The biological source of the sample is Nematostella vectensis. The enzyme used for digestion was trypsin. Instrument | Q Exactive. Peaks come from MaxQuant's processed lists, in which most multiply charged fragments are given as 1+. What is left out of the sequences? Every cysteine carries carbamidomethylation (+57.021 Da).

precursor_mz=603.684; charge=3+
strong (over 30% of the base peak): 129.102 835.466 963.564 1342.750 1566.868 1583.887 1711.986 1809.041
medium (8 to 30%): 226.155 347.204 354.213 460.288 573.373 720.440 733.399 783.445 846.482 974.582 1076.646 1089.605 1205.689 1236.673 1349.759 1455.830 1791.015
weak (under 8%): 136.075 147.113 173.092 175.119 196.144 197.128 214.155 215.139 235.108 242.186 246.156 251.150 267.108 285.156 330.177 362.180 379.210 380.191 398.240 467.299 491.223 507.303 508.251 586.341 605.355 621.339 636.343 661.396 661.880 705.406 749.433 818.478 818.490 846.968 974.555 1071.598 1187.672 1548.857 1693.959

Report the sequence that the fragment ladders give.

Charge 3+ and m/z 603.684 put the neutral mass of the precursor at 1808.030 Da.

The y series is read from the C-terminus and starts from water plus a proton (19.018):
y1 175.119: +156.101 = R
y2 246.156: +71.037 = A
y3 347.204: +101.048 = T
y4 460.288: +113.084 = L/I
y5 573.373: +113.085 = L/I
y6 720.440: +147.067 = F
y7 835.466: +115.026 = D
y8 963.564: +128.098 = K
y9 1076.646: +113.082 = L/I
y10 1205.689: +129.043 = E
y11 1342.750: +137.061 = H
y12 1455.830: +113.080 = L/I
y13 1583.887: +128.057 = Q
y14 1711.986: +128.099 = K
The gap from the last y ion to the whole peptide (MH+) is 97.05, which corresponds to P

b series from the N-terminal end, starting value H+ (1.007):
b2 226.155: +225.148 = maybe K + P; order not shown
b3 354.213: +128.058 = Q
b4 467.299: +113.086 = L/I
b6 733.399: +266.100 = maybe E + H; order not shown
b7 846.482: +113.083 = L/I
b8 974.582: +128.100 = K
b9 1089.605: +115.023 = D
b10 1236.673: +147.068 = F
b11 1349.759: +113.086 = L/I

PKQIHEIKDFLITAR matches; calculated mass 1808.031 Da. Caveat: nothing in these steps tells L from I.

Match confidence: near certain
Fragment assignments: 175.119: y1 | 246.156: y2 | 347.204: y3 | 460.288: y4 | 573.373: y5 | 720.440: y6 | 835.466: y7 | 963.564: y8 | 1076.646: y9 | 1205.689: y10 | 1342.750: y11 | 1455.830: y12 | 1583.887: y13 | 1711.986: y14 | 226.155: b2 | 354.213: b3 | 467.299: b4 | 733.399: b6 | 846.482: b7 | 974.582: b8 | 1089.605: b9 | 1236.673: b10 | 1349.759: b11 | 330.177: y3-NH3 | 1187.672: y10-H2O | 1566.868: y13-NH3 | 783.445: y13-H2O²⁺ | 586.341: b5-H2O | 1071.598: b9-H2O | 705.406: a6 | 818.490: a7 | 1809.041: prec | 173.092: TA internal | 197.128: IT-H2O internal | 215.139: IT internal | 242.186: IK internal | 251.150: IH internal | 267.108: HE internal | 362.180: IHE-H2O internal | 379.210: QIH internal | 380.191: IHE internal | 507.303: KQIH internal | 508.251: QIHE internal